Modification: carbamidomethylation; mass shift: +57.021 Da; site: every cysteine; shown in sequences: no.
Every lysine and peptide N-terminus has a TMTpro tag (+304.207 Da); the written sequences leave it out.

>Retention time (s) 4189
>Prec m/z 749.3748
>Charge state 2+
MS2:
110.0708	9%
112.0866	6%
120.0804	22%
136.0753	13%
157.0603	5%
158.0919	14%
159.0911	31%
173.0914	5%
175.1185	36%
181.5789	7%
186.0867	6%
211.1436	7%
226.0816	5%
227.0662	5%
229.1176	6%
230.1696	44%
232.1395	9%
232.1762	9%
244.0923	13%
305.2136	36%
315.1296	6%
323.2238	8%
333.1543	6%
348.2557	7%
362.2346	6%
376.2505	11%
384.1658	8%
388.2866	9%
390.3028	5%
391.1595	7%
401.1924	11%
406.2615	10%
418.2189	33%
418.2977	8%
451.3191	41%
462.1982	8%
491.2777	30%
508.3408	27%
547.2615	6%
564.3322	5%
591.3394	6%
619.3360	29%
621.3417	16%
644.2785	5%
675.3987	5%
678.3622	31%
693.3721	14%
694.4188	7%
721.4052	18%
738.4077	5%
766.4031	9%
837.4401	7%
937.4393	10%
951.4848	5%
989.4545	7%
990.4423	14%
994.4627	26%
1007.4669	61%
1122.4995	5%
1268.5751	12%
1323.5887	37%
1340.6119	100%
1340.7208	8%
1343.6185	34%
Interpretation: ADQFANEWGR 0.99
PTMs: only the fixed ones; Theoretical neutral mass: 1496.7333 Da; Intensity explained: 43%; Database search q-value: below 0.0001; Protein's organism: Mus musculus; Neutral mass: 1496.735 Da; Stretches of unproven order: none
Ion assignments: {"175.1185": "y1", "232.1395": "y2", "418.2189": "y3", "547.2615": "y4", "1007.4669": "y8", "1122.4995": "y9", "376.2505": "b1", "491.2777": "b2", "619.3360": "b3", "766.4031": "b4", "837.4401": "b5", "951.4848": "b6", "158.0919": "y1-NH3", "401.1924": "y3-NH3", "644.2785": "y5-NH3", "989.4545": "y8-H2O", "990.4423": "y8-NH3", "348.2557": "a1", "591.3394": "a3", "738.4077": "a4", "315.1296": "int(ANE)", "333.1543": "int(FAN)", "391.1595": "int(DQF)", "462.1982": "int(DQFA)", "112.0866": "Imm-R-NH3", "120.0804": "Imm-F", "159.0911": "Imm-W", "305.2136": "whole tag"}

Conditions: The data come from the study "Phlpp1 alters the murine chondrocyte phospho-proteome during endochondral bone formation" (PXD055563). Derived from Mus musculus. Recorded for this sample: material: chondrocytes; extract: total protein (unenriched); fraction: 09. Proteins were digested with trypsin. Instrument = Orbitrap Fusion Lumos.